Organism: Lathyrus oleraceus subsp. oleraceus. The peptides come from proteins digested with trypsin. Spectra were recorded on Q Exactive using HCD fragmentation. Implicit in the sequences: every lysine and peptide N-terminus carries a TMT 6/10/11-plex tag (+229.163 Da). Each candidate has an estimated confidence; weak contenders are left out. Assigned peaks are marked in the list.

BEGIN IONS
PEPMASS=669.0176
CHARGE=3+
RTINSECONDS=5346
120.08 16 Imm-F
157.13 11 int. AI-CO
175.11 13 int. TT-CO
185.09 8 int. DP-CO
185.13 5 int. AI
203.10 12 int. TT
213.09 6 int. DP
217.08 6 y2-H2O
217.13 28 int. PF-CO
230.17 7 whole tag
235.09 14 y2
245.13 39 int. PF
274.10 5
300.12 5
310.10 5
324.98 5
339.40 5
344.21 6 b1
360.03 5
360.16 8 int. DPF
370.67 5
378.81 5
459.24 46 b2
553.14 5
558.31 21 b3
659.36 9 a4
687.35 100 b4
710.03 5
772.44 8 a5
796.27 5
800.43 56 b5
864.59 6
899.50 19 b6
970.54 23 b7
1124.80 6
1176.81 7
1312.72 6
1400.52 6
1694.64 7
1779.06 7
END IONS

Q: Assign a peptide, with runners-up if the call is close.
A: NDVELVAINDPFITTD (prob. 0.99)

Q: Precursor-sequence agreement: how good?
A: Theoretical m/z 669.0158; mass error +2.8 ppm.

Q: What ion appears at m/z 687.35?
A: m/z 687.35 is due to b4, that is, the first 4 residues (NDVE), charge 1+.